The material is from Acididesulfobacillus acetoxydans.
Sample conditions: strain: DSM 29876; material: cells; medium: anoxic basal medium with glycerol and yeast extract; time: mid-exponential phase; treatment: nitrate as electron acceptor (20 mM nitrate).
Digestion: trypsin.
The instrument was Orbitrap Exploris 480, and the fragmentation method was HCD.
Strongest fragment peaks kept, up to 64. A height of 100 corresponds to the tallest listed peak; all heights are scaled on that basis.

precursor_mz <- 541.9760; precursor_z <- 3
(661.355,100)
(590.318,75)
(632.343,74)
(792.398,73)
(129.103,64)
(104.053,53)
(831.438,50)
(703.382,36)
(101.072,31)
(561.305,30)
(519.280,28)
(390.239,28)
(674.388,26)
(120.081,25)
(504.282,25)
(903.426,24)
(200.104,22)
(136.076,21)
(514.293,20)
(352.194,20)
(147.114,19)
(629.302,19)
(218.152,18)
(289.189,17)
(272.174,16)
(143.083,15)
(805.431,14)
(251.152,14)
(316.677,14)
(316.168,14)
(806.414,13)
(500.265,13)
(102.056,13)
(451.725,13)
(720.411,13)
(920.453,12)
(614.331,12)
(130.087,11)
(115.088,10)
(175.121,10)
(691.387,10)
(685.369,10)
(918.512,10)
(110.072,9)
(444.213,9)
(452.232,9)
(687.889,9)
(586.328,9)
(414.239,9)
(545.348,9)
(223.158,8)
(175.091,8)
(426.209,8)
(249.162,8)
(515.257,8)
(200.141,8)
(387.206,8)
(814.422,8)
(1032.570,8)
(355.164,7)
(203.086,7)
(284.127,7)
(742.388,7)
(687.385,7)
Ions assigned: 661.36 b11^2+, 129.10 y1-18, 104.05 imm. M, 674.39 y5, 504.28 y12^3+, 147.11 y1, 805.43 y6, 251.15 b2, 102.06 imm. E, 130.09 y1-17, 918.51 y7, 110.07 imm. H, 687.89 y11^2+ isotope, 545.35 y4, 223.16 a2, 200.14 y3-17^2+, 1032.57 y8, 687.39 y11^2+
Peptide: LHNKVNLMEELRK
Estimated probability: 99%
Modifications: none
Molecular formula: C70H122N22O20S
Precursor mass error: +8.3 ppm
Bond coverage: 9 of 12
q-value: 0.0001
Neutral mass: 1622.906 Da
Order not shown by the fragments: N3-V5, E10-L11